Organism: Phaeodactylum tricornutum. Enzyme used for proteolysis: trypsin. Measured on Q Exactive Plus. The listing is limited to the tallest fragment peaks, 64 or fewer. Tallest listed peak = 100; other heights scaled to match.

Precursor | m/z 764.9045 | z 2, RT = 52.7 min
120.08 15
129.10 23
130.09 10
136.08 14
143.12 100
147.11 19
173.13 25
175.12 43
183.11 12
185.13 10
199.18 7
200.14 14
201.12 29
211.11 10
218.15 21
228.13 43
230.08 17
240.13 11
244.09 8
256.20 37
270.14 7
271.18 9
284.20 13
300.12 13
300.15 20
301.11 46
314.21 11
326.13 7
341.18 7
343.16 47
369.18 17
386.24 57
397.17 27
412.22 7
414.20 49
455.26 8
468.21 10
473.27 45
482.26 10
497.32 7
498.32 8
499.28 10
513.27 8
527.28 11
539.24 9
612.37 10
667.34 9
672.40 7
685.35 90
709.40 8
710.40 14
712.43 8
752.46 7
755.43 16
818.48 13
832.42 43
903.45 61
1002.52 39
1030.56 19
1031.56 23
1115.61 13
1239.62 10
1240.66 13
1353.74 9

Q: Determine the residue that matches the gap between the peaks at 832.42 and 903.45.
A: The two peaks differ by 71.03; this matches alanine (A), residue mass 71.04.

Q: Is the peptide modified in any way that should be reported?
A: None to report.

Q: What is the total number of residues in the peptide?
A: Number of residues: 15.

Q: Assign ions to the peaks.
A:
147.11	y1 +K
218.15	y2 +A
386.24	y4 +PA
473.27	y5 +S
685.35	y7 +PD
832.42	y8 +F
903.45	y9 +A
1002.52	y10 +V
1115.61	y11 +L
228.13	b2 +LN
343.16	b3 +D
414.20	b4 +A
527.28	b5 +L
129.10	y1-H2O
130.09	y1-NH3
201.12	y2-NH3
271.18	y3-H2O
455.26	y5-H2O
667.34	y7-H2O
211.11	b2-NH3
326.13	b3-NH3
397.17	b4-NH3
200.14	a2
185.13	AL internal
230.08	ND internal
240.13	PAA internal
284.20	ALV internal
300.12	PDS internal
300.15	DAL internal
301.11	NDA internal
468.21	PDSPA internal
539.24	PDSPAA internal
120.08	imm. F

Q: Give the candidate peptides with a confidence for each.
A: LNDALVAFPDSPAAK
How sure: 99%

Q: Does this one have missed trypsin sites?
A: Count: 0.

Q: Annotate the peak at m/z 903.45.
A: Peak m/z 903.45 -> y9: the last 9 residues (AFPDSPAAK), charge 1+.